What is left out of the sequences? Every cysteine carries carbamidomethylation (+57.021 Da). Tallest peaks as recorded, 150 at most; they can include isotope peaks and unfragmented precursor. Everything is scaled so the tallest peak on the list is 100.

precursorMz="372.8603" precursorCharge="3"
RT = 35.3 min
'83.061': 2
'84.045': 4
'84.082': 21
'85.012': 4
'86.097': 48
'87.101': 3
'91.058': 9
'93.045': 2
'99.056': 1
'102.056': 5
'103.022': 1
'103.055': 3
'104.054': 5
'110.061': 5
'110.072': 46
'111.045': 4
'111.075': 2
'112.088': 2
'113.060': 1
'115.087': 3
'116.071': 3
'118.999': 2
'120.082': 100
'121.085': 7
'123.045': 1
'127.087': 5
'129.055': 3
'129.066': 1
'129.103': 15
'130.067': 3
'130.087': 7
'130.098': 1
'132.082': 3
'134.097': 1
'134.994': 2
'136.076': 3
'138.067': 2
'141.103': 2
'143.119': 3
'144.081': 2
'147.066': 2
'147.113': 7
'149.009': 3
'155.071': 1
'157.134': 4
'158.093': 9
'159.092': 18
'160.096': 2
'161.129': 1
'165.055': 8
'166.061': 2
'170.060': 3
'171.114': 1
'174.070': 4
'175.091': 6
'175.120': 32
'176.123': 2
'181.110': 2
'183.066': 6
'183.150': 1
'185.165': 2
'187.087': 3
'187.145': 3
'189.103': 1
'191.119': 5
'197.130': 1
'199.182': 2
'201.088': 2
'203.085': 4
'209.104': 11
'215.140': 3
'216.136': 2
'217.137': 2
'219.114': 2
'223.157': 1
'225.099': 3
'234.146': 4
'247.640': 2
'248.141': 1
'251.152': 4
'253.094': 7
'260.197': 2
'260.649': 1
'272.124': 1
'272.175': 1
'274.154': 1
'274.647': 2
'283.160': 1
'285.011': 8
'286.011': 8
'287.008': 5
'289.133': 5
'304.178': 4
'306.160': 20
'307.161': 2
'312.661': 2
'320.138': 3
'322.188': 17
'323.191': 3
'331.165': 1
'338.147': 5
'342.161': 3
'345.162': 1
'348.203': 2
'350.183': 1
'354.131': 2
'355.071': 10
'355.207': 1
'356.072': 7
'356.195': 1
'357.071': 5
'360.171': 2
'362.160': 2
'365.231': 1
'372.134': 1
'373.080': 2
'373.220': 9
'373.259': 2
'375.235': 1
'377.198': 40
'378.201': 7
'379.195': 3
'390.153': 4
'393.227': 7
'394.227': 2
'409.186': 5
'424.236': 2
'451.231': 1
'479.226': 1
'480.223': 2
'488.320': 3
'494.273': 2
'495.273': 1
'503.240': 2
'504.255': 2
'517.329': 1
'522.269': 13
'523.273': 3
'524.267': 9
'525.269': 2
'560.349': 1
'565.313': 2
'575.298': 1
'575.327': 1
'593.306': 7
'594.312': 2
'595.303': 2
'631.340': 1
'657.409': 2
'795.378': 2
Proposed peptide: AIHAEAFAMR
Probability: 0.99
Next best: -
Modifications: none | Precursor mass error: +4.0 ppm | Matched intensity: 60% | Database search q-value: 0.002 | Measured neutral mass: 1115.559 Da | Specificity: one end was not made by the enzyme | Order taken from the database: A1-H3
Identified fragments: [(84.045, "Imm-E-H2O"), (86.097, "Imm-L/I"), (87.101, "Imm-L/I isotope"), (102.056, "Imm-E"), (104.054, "Imm-M"), (110.072, "Imm-H"), (111.075, "Imm-H isotope"), (112.088, "Imm-R-NH3"), (120.082, "Imm-F"), (121.085, "Imm-F isotope"), (157.134, "a2"), (158.093, "y1-NH3"), (175.091, "internal AM-CO"), (175.120, "y1"), (176.123, "y1 isotope"), (181.110, "internal HA-CO"), (189.103, "y3++"), (191.119, "internal AF-CO"), (201.088, "internal AE"), (203.085, "internal AM"), (209.104, "internal HA"), (219.114, "internal AF"), (223.157, "internal IH-CO"), (251.152, "internal IH"), (272.124, "internal AEA"), (289.133, "y2-NH3"), (304.178, "b3-H2O"), (306.160, "y2"), (307.161, "y2 isotope"), (320.138, "internal HAE-H2O"), (322.188, "b3"), (323.191, "b3 isotope"), (338.147, "internal HAE"), (360.171, "y3-NH3"), (365.231, "a4"), (377.198, "y3"), (378.201, "y3 isotope"), (393.227, "b4"), (394.227, "b4 isotope"), (409.186, "internal HAEA"), (451.231, "internal IHAE"), (494.273, "a5"), (495.273, "a5 isotope"), (504.255, "b5-H2O"), (522.269, "b5"), (523.273, "b5 isotope"), (524.267, "y4"), (525.269, "y4 isotope"), (565.313, "a6"), (575.298, "b6-H2O"), (593.306, "b6"), (594.312, "b6 isotope"), (595.303, "y5"), (795.378, "y7")]

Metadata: Species in the dataset: Candidatus Kuenenia stuttgartensis and Candidatus Brocadia sapporoensis. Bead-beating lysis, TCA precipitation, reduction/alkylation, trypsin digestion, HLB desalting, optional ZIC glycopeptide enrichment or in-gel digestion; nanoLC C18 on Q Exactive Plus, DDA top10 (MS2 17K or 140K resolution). Conditions of this sample: material: enrichment culture biomass. Digest: trypsin. The experiment used HCD for fragmentation.